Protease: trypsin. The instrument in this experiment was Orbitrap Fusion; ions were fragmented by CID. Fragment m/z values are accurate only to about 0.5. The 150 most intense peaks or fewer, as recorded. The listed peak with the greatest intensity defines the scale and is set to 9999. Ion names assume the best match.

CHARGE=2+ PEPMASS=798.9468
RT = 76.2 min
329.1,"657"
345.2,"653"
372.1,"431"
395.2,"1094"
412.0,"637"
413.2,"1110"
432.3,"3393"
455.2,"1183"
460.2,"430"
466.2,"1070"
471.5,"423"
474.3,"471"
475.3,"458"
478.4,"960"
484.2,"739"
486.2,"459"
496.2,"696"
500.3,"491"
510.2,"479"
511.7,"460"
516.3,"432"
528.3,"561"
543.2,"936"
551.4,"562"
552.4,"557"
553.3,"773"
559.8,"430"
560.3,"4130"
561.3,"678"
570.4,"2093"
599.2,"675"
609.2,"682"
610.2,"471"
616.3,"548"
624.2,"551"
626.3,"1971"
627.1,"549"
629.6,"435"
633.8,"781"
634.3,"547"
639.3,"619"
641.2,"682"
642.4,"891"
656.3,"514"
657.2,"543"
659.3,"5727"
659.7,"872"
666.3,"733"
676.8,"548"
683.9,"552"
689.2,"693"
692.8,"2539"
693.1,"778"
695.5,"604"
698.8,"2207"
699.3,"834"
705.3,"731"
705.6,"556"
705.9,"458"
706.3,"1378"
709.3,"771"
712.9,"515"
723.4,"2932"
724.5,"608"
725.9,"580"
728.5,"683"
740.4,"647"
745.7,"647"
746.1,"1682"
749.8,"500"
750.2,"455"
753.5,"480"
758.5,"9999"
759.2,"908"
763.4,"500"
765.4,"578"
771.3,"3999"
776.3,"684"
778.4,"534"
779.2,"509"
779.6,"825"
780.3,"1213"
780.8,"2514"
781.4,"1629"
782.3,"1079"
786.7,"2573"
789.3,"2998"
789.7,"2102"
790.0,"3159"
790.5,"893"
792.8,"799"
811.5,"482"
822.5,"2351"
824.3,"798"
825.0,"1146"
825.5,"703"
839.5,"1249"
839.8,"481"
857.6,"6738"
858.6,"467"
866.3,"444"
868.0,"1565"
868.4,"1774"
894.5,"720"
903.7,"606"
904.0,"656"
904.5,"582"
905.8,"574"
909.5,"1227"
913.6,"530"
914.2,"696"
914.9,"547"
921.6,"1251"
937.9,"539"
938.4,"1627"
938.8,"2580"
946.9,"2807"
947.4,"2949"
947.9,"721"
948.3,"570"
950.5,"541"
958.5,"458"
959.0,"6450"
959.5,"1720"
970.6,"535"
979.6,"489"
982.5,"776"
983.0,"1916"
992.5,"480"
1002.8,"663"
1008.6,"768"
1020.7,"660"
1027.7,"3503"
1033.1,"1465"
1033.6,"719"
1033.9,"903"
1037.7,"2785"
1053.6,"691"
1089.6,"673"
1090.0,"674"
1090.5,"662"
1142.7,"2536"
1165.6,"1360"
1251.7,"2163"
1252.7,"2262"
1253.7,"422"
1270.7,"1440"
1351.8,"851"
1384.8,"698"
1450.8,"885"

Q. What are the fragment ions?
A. y4 at 432.3 | y5 at 560.3 | y6 at 659.3 | y7 at 758.5 | y8 at 857.6 | y9 at 970.6 | y10 at 1027.7 | y11 at 1142.7 | y12 at 1270.7 | y13 at 1384.8 | b4 at 455.2 | b5 at 570.4 | b8 at 839.5 | b10 at 1037.7 | b11 at 1165.6 | b13 at 1351.8 | b14 at 1450.8 | y6-NH3 at 642.4 | y12-H2O at 1252.7 | b5-NH3 at 553.3 | b7-NH3 at 723.4 | b8-NH3 at 822.5 | b9-NH3 at 921.6 | parent-H2O²⁺ at 790.0 | y5 iso1 at 561.3 | b7-NH3 iso1 at 724.5 | y8 iso1 at 858.6

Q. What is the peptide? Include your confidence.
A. VLNQDGLVVVQGEVK (0.99)

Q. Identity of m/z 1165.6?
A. What appears at m/z 1165.6 is b11, namely the first 11 residues (VLNQDGLVVVQ), charge 1+.

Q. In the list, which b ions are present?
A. b4, b5, b8, b10, b11, b13 and b14.

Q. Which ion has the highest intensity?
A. The peak at m/z 758.5 is the ion y7, which here means the last 7 residues (VVQGEVK), charge 1+.

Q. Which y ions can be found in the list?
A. y4, y5, y6, y7, y8, y9, y10, y11, y12 and y13.